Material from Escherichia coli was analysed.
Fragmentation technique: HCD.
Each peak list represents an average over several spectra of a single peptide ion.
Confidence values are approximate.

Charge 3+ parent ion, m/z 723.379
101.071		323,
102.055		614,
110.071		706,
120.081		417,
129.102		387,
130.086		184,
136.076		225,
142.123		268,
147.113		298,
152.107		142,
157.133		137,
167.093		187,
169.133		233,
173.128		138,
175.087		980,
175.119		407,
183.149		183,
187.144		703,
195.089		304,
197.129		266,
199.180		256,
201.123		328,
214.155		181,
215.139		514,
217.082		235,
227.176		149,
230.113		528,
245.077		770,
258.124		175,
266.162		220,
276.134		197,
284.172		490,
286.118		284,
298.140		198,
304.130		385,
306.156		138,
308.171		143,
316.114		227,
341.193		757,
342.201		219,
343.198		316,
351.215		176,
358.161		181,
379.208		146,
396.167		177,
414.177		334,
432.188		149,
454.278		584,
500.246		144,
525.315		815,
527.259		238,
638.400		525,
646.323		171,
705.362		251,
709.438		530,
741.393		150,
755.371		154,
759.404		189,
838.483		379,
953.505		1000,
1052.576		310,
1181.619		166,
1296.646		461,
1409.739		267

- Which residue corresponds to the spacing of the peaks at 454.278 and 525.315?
  Gap 71.037: alanine (A), residue mass 71.037.

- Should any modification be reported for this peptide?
  Yes. Modification list: oxidation on T4.

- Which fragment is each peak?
  y9+ = 953.505, y5+ = 525.315, internal DE = 245.077, y3+ = 341.193, immonium H = 110.071, a2+ = 187.144, immonium E = 102.055, y4+ = 454.278, y7+ = 709.438, y6+ = 638.400, b2+ = 215.139, y2+ = 284.172, y12+ = 1296.646, y1-H2O+ = 129.102, internal WT[Oxidation] = 304.130, y8+ = 838.483, internal WT[Oxidation]Q-H2O = 414.177, immonium Q = 101.071, y10+ = 1052.576, internal GH = 195.089, y1+ = 147.113, internal WT[Oxidation]-H2O = 286.118, y13+ = 1409.739, b2-H2O+ = 197.129, internal LL-CO = 199.180, y13++ = 705.362, internal DE-CO = 217.082, internal DEA = 316.114, y2-H2O+ = 266.162, internal LLD = 342.201, internal WT[Oxidation]-CO = 276.134, b6+ = 759.404, internal GH-CO = 167.093, y1-NH3+ = 130.086, internal LDE = 358.161, b5+ = 646.323, y11+ = 1181.619, b6-H2O+ = 741.393, internal LL = 227.176, internal WT[Oxidation]Q = 432.188, internal ALGH = 379.208, b4-H2O+ = 500.246, internal LGH = 308.171

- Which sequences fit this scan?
  LTWT[Oxidation]QLLDEVDEALALGHK
Probability: 99%
Competing matches: none

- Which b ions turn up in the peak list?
  b2, b5 and b6.

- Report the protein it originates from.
  5-methyltetrahydropteroyltriglutamate--homocysteine methyltransferase (metE, P25665), residues 138 to 156.

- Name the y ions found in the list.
  y1, y2, y3, y4, y5, y6, y7, y8, y9, y10, y11, y12 and y13.

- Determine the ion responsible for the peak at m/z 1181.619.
  It is y11+ at m/z 1181.619: the last 11 residues (EVDEALALGHK), charge 1+.